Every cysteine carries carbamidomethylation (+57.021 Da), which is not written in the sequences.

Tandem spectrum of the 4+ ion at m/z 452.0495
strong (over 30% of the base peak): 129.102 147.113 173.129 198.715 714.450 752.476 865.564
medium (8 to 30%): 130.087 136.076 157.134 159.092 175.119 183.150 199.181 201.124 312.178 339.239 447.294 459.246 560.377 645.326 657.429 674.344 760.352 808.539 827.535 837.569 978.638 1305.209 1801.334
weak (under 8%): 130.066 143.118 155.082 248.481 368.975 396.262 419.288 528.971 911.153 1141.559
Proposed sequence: IGSKRPLLLLGPLKTAK 99%
Mods: none
Calculated mass: 1804.1662 Da
Precursor error: +1.5 ppm
Intensity explained: 55%
Cleavages seen: 8 of 16
Stretches of unproven order: I1-L7, K14-A16
Peaks accounted for: {"129.102": "y1-H2O", "130.087": "y1-NH3", "143.118": "a2", "147.113": "y1", "201.124": "y2-NH3", "339.239": "int PLK", "396.262": "int GPLK", "447.294": "y4", "560.377": "y5", "657.429": "y6", "714.450": "y7", "752.476": "b7", "827.535": "y8", "837.569": "a8", "865.564": "b8", "978.638": "b9"}

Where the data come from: Organism: Schistosoma mansoni. Conditions of this sample: material: esophageal fragment; time: adult, 45 days after mouse infection. Proteins were subjected to digestion with trypsin.